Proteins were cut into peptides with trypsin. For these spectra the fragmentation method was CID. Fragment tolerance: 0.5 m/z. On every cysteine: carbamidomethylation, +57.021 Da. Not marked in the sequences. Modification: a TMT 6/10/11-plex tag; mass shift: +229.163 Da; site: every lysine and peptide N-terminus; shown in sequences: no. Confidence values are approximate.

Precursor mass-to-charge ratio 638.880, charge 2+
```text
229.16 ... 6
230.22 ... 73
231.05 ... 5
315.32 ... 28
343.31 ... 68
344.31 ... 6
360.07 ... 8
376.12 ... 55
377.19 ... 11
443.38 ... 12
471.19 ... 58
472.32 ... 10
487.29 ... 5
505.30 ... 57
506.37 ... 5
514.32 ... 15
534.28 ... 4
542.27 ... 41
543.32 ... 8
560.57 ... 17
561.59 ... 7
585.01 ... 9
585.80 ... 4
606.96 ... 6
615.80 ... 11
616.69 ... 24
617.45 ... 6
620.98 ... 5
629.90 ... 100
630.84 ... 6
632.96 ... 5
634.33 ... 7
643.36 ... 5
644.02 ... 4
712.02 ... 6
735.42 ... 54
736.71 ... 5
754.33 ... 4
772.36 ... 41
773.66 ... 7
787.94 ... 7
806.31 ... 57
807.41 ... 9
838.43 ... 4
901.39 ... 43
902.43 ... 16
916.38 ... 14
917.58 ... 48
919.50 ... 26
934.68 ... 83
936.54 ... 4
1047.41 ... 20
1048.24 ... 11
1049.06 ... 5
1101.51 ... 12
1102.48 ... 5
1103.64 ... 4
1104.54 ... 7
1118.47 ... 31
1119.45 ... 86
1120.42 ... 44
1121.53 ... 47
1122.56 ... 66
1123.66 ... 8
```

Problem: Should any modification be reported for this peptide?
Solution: No modification to report.

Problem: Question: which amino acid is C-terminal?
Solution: Lysine (K)

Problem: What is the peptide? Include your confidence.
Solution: LQATEEK [0.99]

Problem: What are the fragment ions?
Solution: a_1 315.32, b_1 343.31, y_1 376.12, y_1 13C 377.19, a_2 443.38, b_2 471.19, b_2 13C 472.32, y_2-H2O 487.29, y_2 505.30, y_2 13C 506.37, a_3 514.32, b_3 542.27, b_3 13C 543.32, precursor-H2O++ 629.90, y_3 634.33, b_4 643.36, y_4 735.42, b_5-H2O 754.33, b_5 772.36, y_5 806.31, y_5 13C 807.41, b_6 901.39, b_6 13C 902.43, y_6-H2O 916.38, y_6 934.68

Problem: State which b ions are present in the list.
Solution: b1, b2, b3, b4, b5 and b6.